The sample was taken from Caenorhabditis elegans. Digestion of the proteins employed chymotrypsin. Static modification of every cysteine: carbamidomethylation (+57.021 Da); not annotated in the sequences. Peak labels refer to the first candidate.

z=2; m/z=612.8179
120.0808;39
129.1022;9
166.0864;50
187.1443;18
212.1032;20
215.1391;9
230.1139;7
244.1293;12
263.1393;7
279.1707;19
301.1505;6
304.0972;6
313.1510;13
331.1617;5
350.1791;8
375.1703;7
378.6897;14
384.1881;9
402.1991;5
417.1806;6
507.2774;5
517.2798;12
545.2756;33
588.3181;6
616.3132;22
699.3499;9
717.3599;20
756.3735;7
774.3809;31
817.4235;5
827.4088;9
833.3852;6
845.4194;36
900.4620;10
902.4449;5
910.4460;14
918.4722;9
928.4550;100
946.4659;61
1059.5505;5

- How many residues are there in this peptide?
  12 residues long.

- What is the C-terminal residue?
  Residue: phenylalanine (F).

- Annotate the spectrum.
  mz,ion
120.0808,imm. F
166.0864,y_1
187.1443,internal TI-28
212.1032,internal ATG-18
215.1391,internal TI
230.1139,internal ATG
244.1293,b_2
279.1707,y_2
301.1505,internal ATGA
304.0972,internal DMG
331.1617,internal TGAT
350.1791,b_7-18^2
375.1703,b_3
378.6897,b_8-18^2
417.1806,internal DMGI
517.2798,a_5
545.2756,b_5
588.3181,a_6
616.3132,b_6
699.3499,b_7-18
717.3599,b_7
756.3735,b_8-18
774.3809,b_8
817.4235,a_9
827.4088,b_9-18
845.4194,b_9
918.4722,a_10
928.4550,b_10-18
946.4659,b_10
1059.5505,b_11

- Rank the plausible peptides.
  KDMGIATGATIF (99%)

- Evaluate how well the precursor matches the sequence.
  We calculate m/z 612.8183, so the error is -0.6 ppm.

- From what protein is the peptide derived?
  Chaperonin homolog Hsp-60, mitochondrial (hsp-60, P50140), residues 305 to 316 (shared; other genes: 1).

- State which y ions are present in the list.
  y1 and y2.

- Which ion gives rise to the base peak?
  m/z 928.4550 is due to b_10-18, that is, the first 10 residues (KDMGIATGAT), charge 1+ after loss of water.